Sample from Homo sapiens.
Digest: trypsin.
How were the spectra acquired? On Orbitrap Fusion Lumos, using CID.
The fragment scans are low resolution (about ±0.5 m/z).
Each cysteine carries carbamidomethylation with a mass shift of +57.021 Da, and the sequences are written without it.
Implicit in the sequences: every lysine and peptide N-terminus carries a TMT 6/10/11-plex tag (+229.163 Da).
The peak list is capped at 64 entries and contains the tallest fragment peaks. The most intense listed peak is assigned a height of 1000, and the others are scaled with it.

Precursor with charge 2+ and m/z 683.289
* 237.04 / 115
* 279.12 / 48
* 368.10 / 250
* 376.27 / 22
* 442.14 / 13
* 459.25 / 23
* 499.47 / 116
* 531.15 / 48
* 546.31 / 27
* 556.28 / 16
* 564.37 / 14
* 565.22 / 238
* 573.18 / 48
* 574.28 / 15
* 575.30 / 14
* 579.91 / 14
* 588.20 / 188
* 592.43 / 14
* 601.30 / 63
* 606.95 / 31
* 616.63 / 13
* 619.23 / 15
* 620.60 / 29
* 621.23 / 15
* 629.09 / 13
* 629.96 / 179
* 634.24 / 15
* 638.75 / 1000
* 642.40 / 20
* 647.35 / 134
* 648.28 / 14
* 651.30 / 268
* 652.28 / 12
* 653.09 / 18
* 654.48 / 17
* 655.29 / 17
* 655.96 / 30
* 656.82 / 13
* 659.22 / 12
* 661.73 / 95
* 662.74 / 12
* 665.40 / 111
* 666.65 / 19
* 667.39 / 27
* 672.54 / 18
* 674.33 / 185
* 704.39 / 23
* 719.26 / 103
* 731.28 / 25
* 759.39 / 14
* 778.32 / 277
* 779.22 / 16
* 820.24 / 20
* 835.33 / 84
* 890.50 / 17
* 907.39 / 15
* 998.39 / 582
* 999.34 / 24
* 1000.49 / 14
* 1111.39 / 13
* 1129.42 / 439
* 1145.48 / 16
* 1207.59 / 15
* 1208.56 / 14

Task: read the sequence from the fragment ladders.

The precursor is at m/z 683.289, its charge is 2+, and its neutral mass is 1364.563 Da.

Here is the y series, read from the C-terminus and starting from water plus a proton (19.018):
y2 237.04: +218.02 = possibly A + F, or A + M(+15.99), or M + S (order not shown)
y3 368.10: +131.06 = M
y4 531.15: +163.05 = Y
y5 588.20: +57.05 = G
y6 719.26: +131.06 = M
y7 820.24: +100.98 = T
The last y ion falls 545.33 short of MH+, which corresponds to possibly C(+57.02) + R, after taking off the terminal +229.16 (order not shown)

b series (read from the N-terminus; start 1.007, a proton):
b2 459.25: +458.24 = possibly D + N, or Q + T, after taking off the terminal +229.16 (order not shown)
b3 546.31: +87.06 = S
b4 647.35: +101.04 = T
b5 778.32: +130.97 = M
b6 835.33: +57.01 = G
b7 998.39: +163.06 = Y
b8 1129.42: +131.03 = M
Last b ion to MH+ minus water: 218.14 = possibly A + F, or A + M(+15.99), or M + S (order not shown)

Partial sequence: <458.24>STMGYM<218.02>.

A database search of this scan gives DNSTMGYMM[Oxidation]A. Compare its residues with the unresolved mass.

Gap 458.24 -> [TMT6plex]-DN (458.233)
Gap 218.02 -> M[Oxidation]A (218.073)
The peptide's calculated mass is 1364.561 Da.

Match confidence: highly likely
Matched peaks:
  237.04 y2
  368.10 y3
  459.25 b2
  531.15 y4
  546.31 b3
  588.20 y5
  647.35 b4
  648.28 b4 isotope
  674.33 precursor-H2O^2+
  719.26 y6
  778.32 b5
  779.22 b5 isotope
  820.24 y7
  835.33 b6
  998.39 b7
  999.34 b7 isotope
  1129.42 b8